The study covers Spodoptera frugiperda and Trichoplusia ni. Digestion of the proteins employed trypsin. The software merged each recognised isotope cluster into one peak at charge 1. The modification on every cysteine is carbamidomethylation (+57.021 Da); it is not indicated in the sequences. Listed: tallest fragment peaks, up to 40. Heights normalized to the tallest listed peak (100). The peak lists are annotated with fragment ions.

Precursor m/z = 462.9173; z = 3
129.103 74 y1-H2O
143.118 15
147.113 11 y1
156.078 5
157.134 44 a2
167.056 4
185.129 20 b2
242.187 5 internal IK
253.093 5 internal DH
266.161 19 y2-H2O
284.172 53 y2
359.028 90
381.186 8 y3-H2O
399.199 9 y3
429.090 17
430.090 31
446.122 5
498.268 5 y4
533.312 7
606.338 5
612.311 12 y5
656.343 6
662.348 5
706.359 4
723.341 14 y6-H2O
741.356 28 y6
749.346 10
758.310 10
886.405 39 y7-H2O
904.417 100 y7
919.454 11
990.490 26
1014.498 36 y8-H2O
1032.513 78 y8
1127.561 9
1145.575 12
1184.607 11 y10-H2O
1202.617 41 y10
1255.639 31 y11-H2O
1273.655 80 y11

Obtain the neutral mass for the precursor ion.
The m/z less the proton mass (1.00728), all multiplied by 3, is 1385.730 Da.

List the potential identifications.
LAGIKYENVDHK
Confidence: 0.99
Close rivals: none in contention

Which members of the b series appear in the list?
b2.

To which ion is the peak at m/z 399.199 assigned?
The peak at m/z 399.199 is the ion y3, which here means the last 3 residues (DHK), charge 1+.